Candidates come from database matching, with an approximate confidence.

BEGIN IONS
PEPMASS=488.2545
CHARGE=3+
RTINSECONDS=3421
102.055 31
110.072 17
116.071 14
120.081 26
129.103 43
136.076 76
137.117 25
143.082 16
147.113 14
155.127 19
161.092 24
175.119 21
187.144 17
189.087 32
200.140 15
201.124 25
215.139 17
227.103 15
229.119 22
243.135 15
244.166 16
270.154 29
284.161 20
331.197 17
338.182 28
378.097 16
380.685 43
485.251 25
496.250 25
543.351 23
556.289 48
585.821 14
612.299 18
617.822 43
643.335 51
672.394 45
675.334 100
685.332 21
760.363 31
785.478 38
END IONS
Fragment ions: 155.127 (y1); 270.154 (y2); 496.250 (y4); 617.822 (y10²⁺); 675.334 (y11²⁺); 229.119 (b2); 137.117 (y1-H2O); 585.821 (y10-CH4SO²⁺); 643.335 (y11-CH4SO²⁺); 201.124 (a2); 378.097 (int DDM(ox)); 102.055 (Imm-E)
Best hit: IDDM(ox)IK(+8)LNPEDK(+8)
Reliability: 65%
Precursor neutral mass: 1461.742 Da

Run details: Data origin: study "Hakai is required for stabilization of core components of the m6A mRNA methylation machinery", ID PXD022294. Sample origin: Drosophila melanogaster. Experimental condition: strain: S2R+; material: cells; silac mix: Hakai knockdown (heavy) vs lacZ control knockdown (light), forward. The proteins underwent trypsin digestion. Acquired on Q Exactive Plus with HCD.